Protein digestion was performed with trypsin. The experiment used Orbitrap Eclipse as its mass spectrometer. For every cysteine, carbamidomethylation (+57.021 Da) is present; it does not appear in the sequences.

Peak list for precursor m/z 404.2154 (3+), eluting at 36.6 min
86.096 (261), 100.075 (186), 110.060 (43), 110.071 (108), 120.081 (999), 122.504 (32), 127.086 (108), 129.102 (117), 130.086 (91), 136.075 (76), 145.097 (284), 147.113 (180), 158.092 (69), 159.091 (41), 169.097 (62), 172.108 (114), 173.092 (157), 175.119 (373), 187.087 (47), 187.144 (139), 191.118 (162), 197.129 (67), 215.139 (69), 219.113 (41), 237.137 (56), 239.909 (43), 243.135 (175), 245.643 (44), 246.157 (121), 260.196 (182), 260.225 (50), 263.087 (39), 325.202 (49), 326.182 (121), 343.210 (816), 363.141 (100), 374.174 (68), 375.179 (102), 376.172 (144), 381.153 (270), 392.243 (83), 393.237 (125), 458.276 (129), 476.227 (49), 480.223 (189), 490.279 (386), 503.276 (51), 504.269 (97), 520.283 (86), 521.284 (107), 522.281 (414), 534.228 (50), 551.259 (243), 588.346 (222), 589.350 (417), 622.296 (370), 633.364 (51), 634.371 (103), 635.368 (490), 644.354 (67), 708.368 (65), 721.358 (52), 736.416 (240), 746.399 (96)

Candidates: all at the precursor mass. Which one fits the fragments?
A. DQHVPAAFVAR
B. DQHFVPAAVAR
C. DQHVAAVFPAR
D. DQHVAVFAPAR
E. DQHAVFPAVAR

C = DQHVAAVFPAR.

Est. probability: 0.99
Peak labels: 110.071 (imm. H), 120.081 (imm. F), 158.092 (y_1-NH3+), 169.097 (int(PA)), 172.108 (y_3++), 175.119 (y_1+), 237.137 (int(HV)), 245.643 (y_4++), 246.157 (y_2+), 326.182 (y_3-NH3+), 343.210 (y_3+), 363.141 (b_3-H2O+), 381.153 (b_3+), 480.223 (b_4+), 490.279 (y_4+), 534.228 (b_5-NH3+), 551.259 (b_5+), 589.350 (y_5+), 622.296 (b_6+), 721.358 (b_7+)